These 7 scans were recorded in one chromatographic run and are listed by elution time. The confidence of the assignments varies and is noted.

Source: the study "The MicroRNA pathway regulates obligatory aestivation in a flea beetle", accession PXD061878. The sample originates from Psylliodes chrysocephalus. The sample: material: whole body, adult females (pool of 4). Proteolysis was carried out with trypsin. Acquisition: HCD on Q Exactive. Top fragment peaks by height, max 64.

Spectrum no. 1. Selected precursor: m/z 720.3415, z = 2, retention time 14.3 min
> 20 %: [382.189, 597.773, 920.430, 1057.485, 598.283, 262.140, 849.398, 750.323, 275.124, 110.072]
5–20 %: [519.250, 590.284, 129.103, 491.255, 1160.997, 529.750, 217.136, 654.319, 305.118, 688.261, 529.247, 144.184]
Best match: MIHHAVSGAGTDDK isolated at M+1
Confidence: firm, 99%
Not ruled out: none close
Peaks accounted for: 110.072 imm. H | 129.103 y1-H2O | 217.136 a2 | 262.140 y2 | 275.124 internal-HH | 382.189 b3 | 491.255 a4 | 519.250 b4 | 529.247 y11²⁺ | 529.750 y11²⁺+i | 590.284 b5 | 597.773 y12²⁺ | 654.319 y13²⁺ | 750.323 y8 | 849.398 y9 | 920.430 y10 | 1057.485 y11

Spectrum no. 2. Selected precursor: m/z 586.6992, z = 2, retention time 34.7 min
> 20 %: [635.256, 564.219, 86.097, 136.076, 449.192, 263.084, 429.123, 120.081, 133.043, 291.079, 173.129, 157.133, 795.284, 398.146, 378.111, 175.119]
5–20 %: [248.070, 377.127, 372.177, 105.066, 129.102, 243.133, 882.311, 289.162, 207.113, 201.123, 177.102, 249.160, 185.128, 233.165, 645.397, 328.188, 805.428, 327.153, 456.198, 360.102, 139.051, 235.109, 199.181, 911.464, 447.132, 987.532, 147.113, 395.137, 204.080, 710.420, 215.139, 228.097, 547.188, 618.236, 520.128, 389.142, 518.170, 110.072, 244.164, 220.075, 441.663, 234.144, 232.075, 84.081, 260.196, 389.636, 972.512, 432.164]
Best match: C(+39.99)FSC(+57.02)ADC(+57.02)NR
Confidence: fair, 75%
Not ruled out: none close
Peaks accounted for: 120.081 imm. F | 133.043 imm. C(cam) | 175.119 y1 | 204.080 internal-C(+57.02)A-CO | 207.113 internal-FS-CO | 220.075 internal-SC(+57.02)-CO | 232.075 internal-C(+57.02)A | 235.109 internal-FS | 248.070 internal-SC(+57.02) | 263.084 a2 | 289.162 y2 | 291.079 b2 | 360.102 b3-H2O | 377.127 internal-FSC(+57.02)-H2O | 378.111 b3 | 389.142 y6-H2O²⁺ | 389.636 y6-NH3²⁺ | 395.137 internal-FSC(+57.02) | 398.146 y6²⁺ | 432.164 y3-NH3 | 441.663 y7²⁺ | 449.192 y3 | 520.128 b4-H2O | 547.188 y4-NH3 | 564.219 y4 | 635.256 y5 | 795.284 y6 | 882.311 y7

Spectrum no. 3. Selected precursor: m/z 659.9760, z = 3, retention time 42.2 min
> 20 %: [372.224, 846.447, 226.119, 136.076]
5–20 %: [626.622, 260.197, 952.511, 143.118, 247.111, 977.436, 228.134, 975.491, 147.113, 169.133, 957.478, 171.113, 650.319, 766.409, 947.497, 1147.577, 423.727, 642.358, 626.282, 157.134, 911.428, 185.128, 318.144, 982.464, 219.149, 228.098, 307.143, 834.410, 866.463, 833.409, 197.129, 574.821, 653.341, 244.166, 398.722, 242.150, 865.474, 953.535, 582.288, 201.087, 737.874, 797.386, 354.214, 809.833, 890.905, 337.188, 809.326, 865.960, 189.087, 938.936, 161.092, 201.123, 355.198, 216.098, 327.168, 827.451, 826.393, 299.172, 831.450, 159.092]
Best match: VPENDESDKMDLDLDIK isolated at M+2
Confidence: tentative, 50%
Not ruled out: VPEN(+0.98)DESDKMDLDLDIK isolated at M+1 (speculative, 20%)
Deamidation and a 13C precursor both add about 1 Da.
Peaks accounted for, taking the likeliest candidate: 147.113 y1 | 169.133 a2 | 197.129 b2 | 260.197 y2 | 831.450 y7 | 938.936 y16²⁺

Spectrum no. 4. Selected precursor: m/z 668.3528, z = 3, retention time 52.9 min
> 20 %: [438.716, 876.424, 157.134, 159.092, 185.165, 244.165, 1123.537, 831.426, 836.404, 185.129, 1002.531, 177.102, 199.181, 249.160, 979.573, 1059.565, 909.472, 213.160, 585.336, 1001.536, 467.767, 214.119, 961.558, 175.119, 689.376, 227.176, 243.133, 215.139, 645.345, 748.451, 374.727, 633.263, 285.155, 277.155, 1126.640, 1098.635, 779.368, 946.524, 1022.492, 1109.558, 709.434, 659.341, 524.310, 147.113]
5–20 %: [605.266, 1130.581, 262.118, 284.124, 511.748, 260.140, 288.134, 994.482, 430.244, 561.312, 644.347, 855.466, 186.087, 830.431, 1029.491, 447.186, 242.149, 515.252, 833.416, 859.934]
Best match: ALVNRPALGSFPGEYWPK isolated at M+1
Confidence: good, 90%
Not ruled out: none close
Peaks accounted for: 147.113 y1 | 157.134 a2 | 159.092 imm. W | 185.129 b2 | 242.149 internal-ALG | 244.165 y2 | 284.124 internal-PGE | 430.244 y3 | 438.716 y7²⁺ | 447.186 internal-PGEY | 633.263 internal-PGEYW | 644.347 y17³⁺ | 779.368 y6 | 859.934 y15²⁺ | 876.424 y7 | 909.472 y16²⁺ | 961.558 b10-H2O | 979.573 b10 | 1001.536 precursor²⁺ | 1098.635 a11 | 1126.640 b11

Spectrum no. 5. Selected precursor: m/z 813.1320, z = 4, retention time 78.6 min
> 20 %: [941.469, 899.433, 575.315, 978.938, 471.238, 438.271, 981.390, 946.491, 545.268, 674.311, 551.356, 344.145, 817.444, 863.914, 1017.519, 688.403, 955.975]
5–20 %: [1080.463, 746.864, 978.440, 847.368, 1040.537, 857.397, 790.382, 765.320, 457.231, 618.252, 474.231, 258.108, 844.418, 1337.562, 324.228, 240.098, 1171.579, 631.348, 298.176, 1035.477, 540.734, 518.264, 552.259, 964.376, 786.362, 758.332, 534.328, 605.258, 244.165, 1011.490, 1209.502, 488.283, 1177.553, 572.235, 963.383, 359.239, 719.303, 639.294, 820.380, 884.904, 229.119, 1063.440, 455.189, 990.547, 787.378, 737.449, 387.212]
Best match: NPENYFSEVEQIAFSPSHMVPGIEASPDR isolated at M+2
Confidence: firm, 98%
Not ruled out: none close
Peaks accounted for: 229.119 internal-EV | 240.098 internal-EQ-H2O | 258.108 internal-EQ | 455.189 b4 | 471.238 y9²⁺ | 474.231 y4 | 545.268 y5 | 552.259 internal-PSHMV | 618.252 b5 | 674.311 y6 | 746.864 y14²⁺ | 765.320 b6 | 790.382 y15²⁺ | 844.418 y8 | 863.914 y16²⁺ | 899.433 y17²⁺ | 941.469 y9 | 955.975 y18²⁺ | 963.383 b8-H2O | 964.376 b8-NH3 | 981.390 b8 | 1011.490 y19-NH3²⁺ | 1040.537 y10 | 1063.440 b9-NH3 | 1080.463 b9 | 1171.579 y11 | 1209.502 b10 | 1337.562 b11

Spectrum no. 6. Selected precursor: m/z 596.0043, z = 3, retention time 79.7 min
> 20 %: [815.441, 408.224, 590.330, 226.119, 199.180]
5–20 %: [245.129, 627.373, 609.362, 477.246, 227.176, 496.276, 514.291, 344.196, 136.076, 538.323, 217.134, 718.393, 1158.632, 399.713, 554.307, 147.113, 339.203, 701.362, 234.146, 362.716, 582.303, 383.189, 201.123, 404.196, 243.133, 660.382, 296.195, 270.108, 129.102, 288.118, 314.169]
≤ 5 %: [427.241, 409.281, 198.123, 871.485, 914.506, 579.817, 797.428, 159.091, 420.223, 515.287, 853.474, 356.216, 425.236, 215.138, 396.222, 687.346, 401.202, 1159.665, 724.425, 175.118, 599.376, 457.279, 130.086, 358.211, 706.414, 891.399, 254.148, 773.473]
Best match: ILEASLPFVPQLGWSK isolated at M+1
Confidence: firm, 99%
Not ruled out: none close
Peaks accounted for: 129.102 y1-H2O | 130.086 y1-NH3 | 147.113 y1 | 159.091 imm. W | 198.123 internal-PQ-CO | 199.180 a2 | 201.123 internal-SL | 215.138 internal-LE-CO | 217.134 internal-PF-CO | 226.119 internal-PQ | 227.176 b2 | 234.146 y2 | 243.133 internal-LE | 245.129 internal-PF | 270.108 internal-EAS-H2O | 288.118 internal-EAS | 314.169 internal-LEA | 339.203 internal-PQL | 344.196 internal-PFV | 356.216 b3 | 358.211 internal-LPF | 396.222 internal-PQLG | 399.713 y7-NH3²⁺ | 401.202 internal-LEAS | 408.224 y7²⁺ | 420.223 y3 | 457.279 internal-LPFV | 477.246 y4 | 496.276 b5-H2O | 514.291 b5 | 579.817 y10²⁺ | 582.303 internal-PQLGW | 590.330 y5 | 599.376 a6 | 609.362 b6-H2O | 627.373 b6 | 701.362 y6-NH3 | 706.414 b7-H2O | 718.393 y6 | 724.425 b7 | 797.428 y7-H2O | 815.441 y7 | 853.474 b8-H2O | 871.485 b8 | 914.506 y8 | 1158.632 y10

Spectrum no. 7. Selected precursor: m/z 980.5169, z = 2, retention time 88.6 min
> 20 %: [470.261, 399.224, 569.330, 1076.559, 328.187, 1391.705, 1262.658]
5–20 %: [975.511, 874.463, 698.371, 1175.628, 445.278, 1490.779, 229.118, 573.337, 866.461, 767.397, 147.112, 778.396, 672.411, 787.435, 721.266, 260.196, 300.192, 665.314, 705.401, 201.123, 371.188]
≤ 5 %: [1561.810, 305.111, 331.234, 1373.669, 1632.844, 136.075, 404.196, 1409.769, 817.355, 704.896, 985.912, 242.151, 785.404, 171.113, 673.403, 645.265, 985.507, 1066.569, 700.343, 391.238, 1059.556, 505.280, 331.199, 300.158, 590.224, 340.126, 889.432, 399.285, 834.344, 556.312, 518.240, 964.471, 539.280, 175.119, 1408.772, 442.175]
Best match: (+27.99)-SLVAAVESVTTSDVQNALK
Confidence: good, 85%
Not ruled out: none close
Peaks accounted for: 147.112 y1 | 171.113 internal-VA | 201.123 a2 | 229.118 b2 | 242.151 internal-VAA | 260.196 y2 | 300.158 internal-AVE | 300.192 a3 | 328.187 b3 | 331.234 y3 | 399.224 b4 | 445.278 y4 | 470.261 b5 | 556.312 y5-NH3 | 569.330 b6 | 573.337 y5 | 698.371 b7 | 767.397 b8-H2O | 785.404 b8 | 787.435 y7 | 866.461 y17²⁺ | 874.463 y8 | 975.511 y9 | 1076.559 y10 | 1175.628 y11 | 1262.658 y12 | 1391.705 y13 | 1490.779 y14 | 1561.810 y15 | 1632.844 y16